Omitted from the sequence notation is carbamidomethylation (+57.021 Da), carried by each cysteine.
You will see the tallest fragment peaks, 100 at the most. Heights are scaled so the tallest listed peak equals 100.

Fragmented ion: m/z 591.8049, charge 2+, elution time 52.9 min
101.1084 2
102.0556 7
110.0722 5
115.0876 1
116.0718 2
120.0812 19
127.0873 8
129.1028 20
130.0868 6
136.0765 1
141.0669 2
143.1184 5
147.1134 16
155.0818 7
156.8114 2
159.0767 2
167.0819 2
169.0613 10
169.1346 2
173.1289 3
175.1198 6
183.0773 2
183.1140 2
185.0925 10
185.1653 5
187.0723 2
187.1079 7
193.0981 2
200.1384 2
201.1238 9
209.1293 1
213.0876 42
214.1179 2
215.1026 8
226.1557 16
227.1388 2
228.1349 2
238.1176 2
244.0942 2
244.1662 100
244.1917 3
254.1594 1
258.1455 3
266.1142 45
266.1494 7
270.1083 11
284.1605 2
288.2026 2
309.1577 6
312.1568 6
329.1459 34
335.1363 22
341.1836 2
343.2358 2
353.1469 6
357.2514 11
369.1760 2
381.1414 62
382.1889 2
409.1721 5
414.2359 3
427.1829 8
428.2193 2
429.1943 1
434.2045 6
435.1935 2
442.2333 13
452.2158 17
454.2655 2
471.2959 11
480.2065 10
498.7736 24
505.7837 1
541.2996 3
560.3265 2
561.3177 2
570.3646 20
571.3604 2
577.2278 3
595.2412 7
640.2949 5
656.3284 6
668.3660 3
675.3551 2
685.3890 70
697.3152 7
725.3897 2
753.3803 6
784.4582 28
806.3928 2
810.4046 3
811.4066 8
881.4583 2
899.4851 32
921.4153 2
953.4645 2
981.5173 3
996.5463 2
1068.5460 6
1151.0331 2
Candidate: EGPDVDVNLPK
How sure: 99%
Modified residues: none
Elemental formula: C51H83N13O19
Calculated mass: 1181.5928 Da
Intensity explained: 75%
Source protein: Neuroblast differentiation-associated protein AHNAK (AHNAK, Q09666)
Species: Homo sapiens
Precursor neutral mass: 1181.595 Da
Ion assignments: 101.1084 (Imm-K); 102.0556 (a(1)); 127.0873 (int GP-CO); 129.1028 (y(1)-H2O); 130.0868 (y(1)-NH3); 147.1134 (y(1)); 155.0818 (int GP); 159.0767 (a(2)); 169.0613 (b(2)-H2O); 185.0925 (int PD-CO); 187.0723 (b(2)); 187.1079 (int DV-CO); 200.1384 (int NL-CO); 213.0876 (int PD); 214.1179 (int VN); 215.1026 (int DV); 226.1557 (y(2)-H2O); 227.1388 (y(2)-NH3); 228.1349 (int NL); 244.1662 (y(2)); 266.1142 (b(3)-H2O); 270.1083 (int GPD); 312.1568 (int PDV); 329.1459 (int DVN); 357.2514 (y(3)); 369.1760 (int GPDV); 381.1414 (b(4)-H2O); 427.1829 (int PDVD); 428.2193 (int VDVN); 442.2333 (int DVNL); 454.2655 (y(4)-NH3); 471.2959 (y(4)); 480.2065 (b(5)-H2O); 498.7736 (y(9)^2); 570.3646 (y(5)); 595.2412 (b(6)-H2O); 640.2949 (int PDVDVN); 668.3660 (y(6)-NH3); 685.3890 (y(6)); 784.4582 (y(7)); 899.4851 (y(8)); 996.5463 (y(9))

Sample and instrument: Species: Homo sapiens. Label-free global proteomics of surgically resected meningioma tissue and non-tumor controls (dura and arachnoid mater) from individual patients, analysed by WHO grade and radiological parameters to find prognostic markers. This deposit contains a single run from a meningioma tissue sample. Sample details: material: brain tumor tissue; clinical group: meningioma. The digestion used trypsin. Recorded with HCD fragmentation (instrument: Q Exactive).